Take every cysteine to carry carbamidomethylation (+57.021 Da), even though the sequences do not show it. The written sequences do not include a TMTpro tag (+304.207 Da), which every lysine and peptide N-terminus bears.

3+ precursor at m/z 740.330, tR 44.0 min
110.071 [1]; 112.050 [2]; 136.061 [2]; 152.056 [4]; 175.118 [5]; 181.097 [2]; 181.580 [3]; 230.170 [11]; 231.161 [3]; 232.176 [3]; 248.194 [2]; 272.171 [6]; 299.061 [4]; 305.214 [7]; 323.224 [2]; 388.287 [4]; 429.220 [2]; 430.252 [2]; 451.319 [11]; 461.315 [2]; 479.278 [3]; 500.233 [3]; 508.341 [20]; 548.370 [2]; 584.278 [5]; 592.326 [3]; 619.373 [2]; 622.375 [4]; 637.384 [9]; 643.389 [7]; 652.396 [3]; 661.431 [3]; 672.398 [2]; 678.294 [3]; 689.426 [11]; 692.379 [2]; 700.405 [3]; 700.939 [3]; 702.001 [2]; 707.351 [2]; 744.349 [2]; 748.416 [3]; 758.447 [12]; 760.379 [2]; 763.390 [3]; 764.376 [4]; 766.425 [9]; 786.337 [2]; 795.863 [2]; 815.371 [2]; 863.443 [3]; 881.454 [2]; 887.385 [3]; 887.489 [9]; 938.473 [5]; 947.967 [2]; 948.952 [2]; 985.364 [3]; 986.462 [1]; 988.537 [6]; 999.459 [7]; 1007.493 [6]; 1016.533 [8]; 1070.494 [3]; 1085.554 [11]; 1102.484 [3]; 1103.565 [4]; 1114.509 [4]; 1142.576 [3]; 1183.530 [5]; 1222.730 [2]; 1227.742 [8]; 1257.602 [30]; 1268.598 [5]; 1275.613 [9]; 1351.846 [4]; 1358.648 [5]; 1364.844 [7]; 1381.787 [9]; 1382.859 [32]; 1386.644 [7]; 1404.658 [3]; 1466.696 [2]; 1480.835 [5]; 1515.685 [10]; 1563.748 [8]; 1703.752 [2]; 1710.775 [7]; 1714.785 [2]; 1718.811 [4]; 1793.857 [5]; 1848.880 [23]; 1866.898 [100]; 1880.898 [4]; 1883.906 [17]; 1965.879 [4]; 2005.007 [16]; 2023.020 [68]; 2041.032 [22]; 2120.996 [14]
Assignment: RVES[+79.9663]EES[+79.9663]GDEEGK
Probability correct: 0.99
PTMs: phosphorylation on S4 and phosphorylation on S7 | Monoisotopic mass: 2217.9689 Da | Explained intensity: 19% | Backbone bonds with an ion: 9 of 12 | Source protein: Protein phosphatase 1 regulatory subunit 7 (Ppp1r7, Q3UM45) | Location: 21-33 | Taxon: Mus musculus | Order not shown by the fragments: V2-E3, S4-E6
Matched peaks:
- b_1^2, 231.161
- tag ion, 305.214
- y_1, 451.319
- b_1, 461.315
- y_2, 508.341
- y_3-H2O, 619.373
- y_3, 637.384
- a_3, 661.431
- b_3-NH3, 672.398
- b_9-H3PO4^2, 678.294
- b_3, 689.426
- y_4-H2O, 748.416
- b_4-H3PO4, 758.447
- y_4, 766.425
- y_5-H2O, 863.443
- y_5, 881.454
- b_5-H3PO4, 887.489
- y_6, 938.473
- y_7-H3PO4, 1007.493
- b_6-H3PO4, 1016.533
- b_6, 1114.509
- b_7-H3PO4, 1183.530

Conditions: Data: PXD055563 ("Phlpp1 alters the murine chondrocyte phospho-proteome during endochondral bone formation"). In terms of species, the sample is from Mus musculus. The sample: material: chondrocytes; extract: phosphopeptide enriched (Fe-NTA); fraction: 05. For digestion, trypsin was used. Acquisition instrument: Orbitrap Fusion Lumos.